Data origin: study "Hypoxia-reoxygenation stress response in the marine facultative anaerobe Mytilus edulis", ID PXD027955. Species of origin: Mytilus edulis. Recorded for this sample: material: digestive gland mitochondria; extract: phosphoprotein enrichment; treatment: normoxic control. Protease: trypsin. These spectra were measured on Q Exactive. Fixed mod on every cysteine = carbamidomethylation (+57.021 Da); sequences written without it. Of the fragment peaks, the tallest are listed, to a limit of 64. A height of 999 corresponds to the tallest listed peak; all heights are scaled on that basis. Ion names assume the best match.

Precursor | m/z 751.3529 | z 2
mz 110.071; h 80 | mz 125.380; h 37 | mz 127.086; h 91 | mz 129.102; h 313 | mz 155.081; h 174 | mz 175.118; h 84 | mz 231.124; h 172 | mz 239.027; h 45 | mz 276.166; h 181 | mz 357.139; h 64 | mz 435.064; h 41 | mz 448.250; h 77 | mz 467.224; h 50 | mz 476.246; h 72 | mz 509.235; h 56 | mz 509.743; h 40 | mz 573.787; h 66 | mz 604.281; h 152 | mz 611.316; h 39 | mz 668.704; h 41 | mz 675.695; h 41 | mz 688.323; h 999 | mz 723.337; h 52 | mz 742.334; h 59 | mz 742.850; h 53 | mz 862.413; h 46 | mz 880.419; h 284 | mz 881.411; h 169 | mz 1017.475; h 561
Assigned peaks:
175.12 → y1 +R
276.17 → y2 +T
476.25 → y4 +AE
880.42 → y7 +EFQ
1017.48 → y8 +H
509.24 → y8(2+)
155.08 → b2 +GP
357.14 → b4 +SD
862.41 → y7-18
467.22 → b5-18
604.28 → b6-18
127.09 → a2
742.85 → prec-17(2+)
110.07 → immonium H
Interpretation: GPSDKHEFQAETR 99%
Mods: none
Calculated mass: 1500.6957 Da
Precursor error: -3.0 ppm
Bond coverage: 7 of 12
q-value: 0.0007
Source protein: TRAP1 (MEDL_12079, A0A8S3QNR0)
Protein positions: 100-112
Species: Mytilus edulis
Precursor neutral mass: 1500.691 Da
Order not shown by the fragments: G1-P2, S3-D4, E7-Q9, A10-E11